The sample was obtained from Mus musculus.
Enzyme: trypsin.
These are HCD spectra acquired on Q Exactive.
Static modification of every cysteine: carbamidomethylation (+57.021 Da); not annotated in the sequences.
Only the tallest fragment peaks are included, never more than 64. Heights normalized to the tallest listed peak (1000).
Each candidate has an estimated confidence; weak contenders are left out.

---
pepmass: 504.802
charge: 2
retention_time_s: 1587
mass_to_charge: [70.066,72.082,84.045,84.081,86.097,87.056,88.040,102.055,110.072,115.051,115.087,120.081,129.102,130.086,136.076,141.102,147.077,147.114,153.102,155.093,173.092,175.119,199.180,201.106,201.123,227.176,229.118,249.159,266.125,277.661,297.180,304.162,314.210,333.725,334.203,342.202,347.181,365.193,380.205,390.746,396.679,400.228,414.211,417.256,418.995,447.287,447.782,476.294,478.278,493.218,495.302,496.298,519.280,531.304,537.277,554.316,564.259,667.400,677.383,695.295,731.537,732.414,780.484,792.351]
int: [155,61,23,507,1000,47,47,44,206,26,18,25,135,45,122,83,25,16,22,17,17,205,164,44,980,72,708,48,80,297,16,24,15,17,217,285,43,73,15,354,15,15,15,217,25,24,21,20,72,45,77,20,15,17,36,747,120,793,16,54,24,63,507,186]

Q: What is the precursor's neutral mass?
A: 1007.589 Da, obtained as 2 × (m/z − 1.00728).

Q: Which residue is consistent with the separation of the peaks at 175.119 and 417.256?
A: With a residue mass of 242.138, lysine (K) with a diglycine remnant of ubiquitin matches the gap of 242.137.

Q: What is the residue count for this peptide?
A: Residues: 7.

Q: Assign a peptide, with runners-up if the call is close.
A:
* DIIIHK[GG]R (near certain)

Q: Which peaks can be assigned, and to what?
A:
86.10	imm. L/I
88.04	a1
110.07	imm. H
175.12	y1
199.18	int(II-CO)
201.12	a2
227.18	int(II)
229.12	b2
314.21	a3
334.20	y4^2
342.20	b3
380.21	int(HK[GG])
390.75	y5^2
400.23	y2-NH3
417.26	y2
447.29	y6^2
554.32	y3
667.40	y4
780.48	y5

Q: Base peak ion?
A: m/z 86.097 is imm. L/I: the immonium ion of leucine or isoleucine.